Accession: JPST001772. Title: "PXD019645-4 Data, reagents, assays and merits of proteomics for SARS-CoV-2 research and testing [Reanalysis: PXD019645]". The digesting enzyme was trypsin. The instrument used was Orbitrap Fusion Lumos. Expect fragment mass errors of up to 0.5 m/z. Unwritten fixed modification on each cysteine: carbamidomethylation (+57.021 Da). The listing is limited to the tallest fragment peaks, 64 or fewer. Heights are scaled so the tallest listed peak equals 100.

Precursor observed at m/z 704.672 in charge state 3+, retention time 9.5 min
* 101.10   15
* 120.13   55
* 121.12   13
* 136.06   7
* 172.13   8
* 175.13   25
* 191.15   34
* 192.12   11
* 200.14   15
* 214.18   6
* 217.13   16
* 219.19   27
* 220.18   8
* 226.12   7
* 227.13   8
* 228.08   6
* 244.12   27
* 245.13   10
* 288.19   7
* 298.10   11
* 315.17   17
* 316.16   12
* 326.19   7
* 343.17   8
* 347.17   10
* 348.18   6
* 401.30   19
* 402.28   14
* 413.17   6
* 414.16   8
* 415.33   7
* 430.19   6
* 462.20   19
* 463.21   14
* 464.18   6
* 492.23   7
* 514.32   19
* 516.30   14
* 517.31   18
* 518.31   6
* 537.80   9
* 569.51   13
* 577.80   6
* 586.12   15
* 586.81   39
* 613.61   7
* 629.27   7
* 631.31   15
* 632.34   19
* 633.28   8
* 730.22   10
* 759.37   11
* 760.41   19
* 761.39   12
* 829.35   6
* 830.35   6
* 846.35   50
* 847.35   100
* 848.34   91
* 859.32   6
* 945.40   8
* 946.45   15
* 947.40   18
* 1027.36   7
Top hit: TDVNLENGLEPAETHSMVR - very strong, 99%
Modifications: none
Chemical formula: C87H142N26O33S
Intensity explained: 14%
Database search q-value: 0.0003
Precursor neutral mass: 2110.994 Da
What each peak is:
- 175.13: y1 +R
- 492.23: y4 +SMV
- 629.27: y5 +H
- 315.17: y5^2
- 730.22: y6 +T
- 859.32: y7 +E
- 1027.36: y9 +PA
- 514.32: y9^2
- 217.13: b2 +TD
- 430.19: b4 +VN
- 298.10: b3-H2O
- 413.17: b4-NH3
- 288.19: a3